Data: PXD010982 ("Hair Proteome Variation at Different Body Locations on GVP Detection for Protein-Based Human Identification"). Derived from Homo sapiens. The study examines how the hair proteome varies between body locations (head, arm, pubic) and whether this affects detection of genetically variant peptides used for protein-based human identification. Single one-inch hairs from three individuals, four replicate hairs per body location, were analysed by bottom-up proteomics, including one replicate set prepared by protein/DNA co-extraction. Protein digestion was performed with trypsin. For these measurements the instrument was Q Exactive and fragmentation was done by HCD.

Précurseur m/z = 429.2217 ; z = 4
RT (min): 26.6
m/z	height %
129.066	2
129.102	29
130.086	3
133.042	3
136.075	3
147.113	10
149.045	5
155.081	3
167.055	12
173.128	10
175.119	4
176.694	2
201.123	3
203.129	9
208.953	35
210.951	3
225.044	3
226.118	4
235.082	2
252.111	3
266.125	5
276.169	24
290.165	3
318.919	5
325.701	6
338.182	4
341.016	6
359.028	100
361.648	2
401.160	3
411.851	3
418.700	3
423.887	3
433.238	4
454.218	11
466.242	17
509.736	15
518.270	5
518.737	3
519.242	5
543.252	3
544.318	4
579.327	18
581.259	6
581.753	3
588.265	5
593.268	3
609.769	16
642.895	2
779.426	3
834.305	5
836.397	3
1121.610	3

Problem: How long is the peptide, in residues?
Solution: Its length is 15 residues.

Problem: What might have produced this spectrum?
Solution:
1. SLHQLVEADKC(cam)GTQK - 99%

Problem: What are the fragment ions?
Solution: 129.102 y(1)-H2O+, 130.086 y(1)-NH3+, 133.042 imm(C(cam)), 147.113 y(1)+, 173.128 a(2)+, 201.123 b(2)+, 290.165 b(5)++, 338.182 b(3)+, 418.700 y(7)++, 433.238 y(4)+, 454.218 y(8)++, 466.242 b(4)+, 509.736 y(9)-H2O++, 518.737 y(9)++, 519.242 y(9)++ M+1, 579.327 b(5)+, 593.268 y(5)+, 836.397 y(7)+, 1121.610 b(10)+

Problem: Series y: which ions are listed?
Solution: y1, y4, y5, y7, y8 and y9.